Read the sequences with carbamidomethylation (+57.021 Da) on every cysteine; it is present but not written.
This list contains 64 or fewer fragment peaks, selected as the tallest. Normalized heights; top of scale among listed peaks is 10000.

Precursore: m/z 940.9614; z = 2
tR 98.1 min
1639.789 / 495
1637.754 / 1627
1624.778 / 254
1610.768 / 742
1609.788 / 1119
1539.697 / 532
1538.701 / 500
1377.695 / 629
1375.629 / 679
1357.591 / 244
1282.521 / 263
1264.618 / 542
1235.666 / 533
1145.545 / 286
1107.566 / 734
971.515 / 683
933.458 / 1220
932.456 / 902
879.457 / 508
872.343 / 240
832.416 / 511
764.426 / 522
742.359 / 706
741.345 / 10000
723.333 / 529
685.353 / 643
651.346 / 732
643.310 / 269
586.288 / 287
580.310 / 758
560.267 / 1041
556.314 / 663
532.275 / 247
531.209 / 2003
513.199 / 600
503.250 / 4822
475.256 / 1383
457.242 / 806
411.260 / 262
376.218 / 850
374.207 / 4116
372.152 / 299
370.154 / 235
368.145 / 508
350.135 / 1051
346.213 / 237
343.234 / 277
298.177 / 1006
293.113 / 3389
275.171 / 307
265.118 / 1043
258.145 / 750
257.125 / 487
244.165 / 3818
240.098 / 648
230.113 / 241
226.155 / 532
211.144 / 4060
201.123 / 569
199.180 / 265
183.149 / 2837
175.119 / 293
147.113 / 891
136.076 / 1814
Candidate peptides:
- QQMEEKDLDIAGFTQK, probable, 90%
Modified residues: none | Calculated mass: 1879.8986 Da | Precursor error: +5.1 ppm | Backbone bonds with an ion: 10 of 15 | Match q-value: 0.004 | Organism: Mus musculus | Residues the ladder does not order: M3-E5, D7-L8, G12-F13
Peak identities:
1639.789 / 495 <none>
1637.754 / 1627 <none>
1624.778 / 254 <y14>
1610.768 / 742 <none>
1609.788 / 1119 <none>
1539.697 / 532 <none>
1538.701 / 500 <none>
1377.695 / 629 <none>
1375.629 / 679 <none>
1357.591 / 244 <none>
1282.521 / 263 <none>
1264.618 / 542 <none>
1235.666 / 533 <y11>
1145.545 / 286 <none>
1107.566 / 734 <y10>
971.515 / 683 <none>
933.458 / 1220 <none>
932.456 / 902 <precursor-NH3^2>
879.457 / 508 <y8>
872.343 / 240 <b7-NH3>
832.416 / 511 <none>
764.426 / 522 <y7>
742.359 / 706 <none>
741.345 / 10000 <none>
723.333 / 529 <none>
685.353 / 643 <none>
651.346 / 732 <y6>
643.310 / 269 <none>
586.288 / 287 <none>
580.310 / 758 <y5>
560.267 / 1041 <none>
556.314 / 663 <none>
532.275 / 247 <none>
531.209 / 2003 <none>
513.199 / 600 <none>
503.250 / 4822 <none>
475.256 / 1383 <none>
457.242 / 806 <none>
411.260 / 262 <none>
376.218 / 850 <y3>
374.207 / 4116 <none>
372.152 / 299 <none>
370.154 / 235 <b3-H2O>
368.145 / 508 <none>
350.135 / 1051 <none>
346.213 / 237 <none>
343.234 / 277 <none>
298.177 / 1006 <none>
293.113 / 3389 <none>
275.171 / 307 <y2>
265.118 / 1043 <none>
258.145 / 750 <y2-NH3>
257.125 / 487 <b2>
244.165 / 3818 <none>
240.098 / 648 <b2-NH3>
230.113 / 241 <none>
226.155 / 532 <none>
211.144 / 4060 <none>
201.123 / 569 <none>
199.180 / 265 <none>
183.149 / 2837 <none>
175.119 / 293 <none>
147.113 / 891 <y1>
136.076 / 1814 <none>

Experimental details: Derived from Mus musculus. Experimental condition: material: whole brain lysate immunoprecipitate; treatment: anti-Gαo IP, GDP; dose: 100 µM nucleotide; extract: gel plug in-gel tryptic digest. The peptides come from proteins digested with trypsin. Run on Q Exactive Plus.